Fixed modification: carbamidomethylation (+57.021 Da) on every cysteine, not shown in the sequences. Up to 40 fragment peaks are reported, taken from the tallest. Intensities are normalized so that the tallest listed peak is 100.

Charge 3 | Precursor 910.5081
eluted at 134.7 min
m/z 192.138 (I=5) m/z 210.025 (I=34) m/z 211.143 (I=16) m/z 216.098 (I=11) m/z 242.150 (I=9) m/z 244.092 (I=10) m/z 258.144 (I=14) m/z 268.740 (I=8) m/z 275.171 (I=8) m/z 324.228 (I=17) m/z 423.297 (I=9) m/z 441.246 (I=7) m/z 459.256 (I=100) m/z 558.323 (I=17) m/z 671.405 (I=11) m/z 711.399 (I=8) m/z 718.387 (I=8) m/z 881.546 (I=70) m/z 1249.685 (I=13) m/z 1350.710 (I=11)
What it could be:
  SGLQSTTYKGLLTAADQLPLLVPSQK (confidence 0.90)
Chemical formula: C122H205N31O39 | Monoisotopic mass: 2728.5011 Da | Precursor mass error: +0.5 ppm | Explained intensity: 84% | Backbone bonds with an ion: 8 of 25 | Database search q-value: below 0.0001
Fragment ions:
211.143 → internal LP
216.098 → internal QS
242.150 → internal LQ
244.092 → internal DQ
258.144 → b3
275.171 → y2
324.228 → internal LPL
423.297 → internal PLLV
441.246 → y4-H2O
459.256 → y4
558.323 → y5
671.405 → y6
881.546 → y8
1249.685 → b12
1350.710 → b13

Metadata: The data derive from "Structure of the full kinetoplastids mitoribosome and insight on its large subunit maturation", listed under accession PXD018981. Species listed for the study: Leishmania tarentolae and Trypanosoma cruzi cruzi. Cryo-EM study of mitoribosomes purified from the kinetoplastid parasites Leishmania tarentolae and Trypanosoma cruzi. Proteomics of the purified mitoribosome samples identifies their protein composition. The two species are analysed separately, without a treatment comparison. Cleavage enzyme: trypsin. Mass spectrometer used: Q Exactive.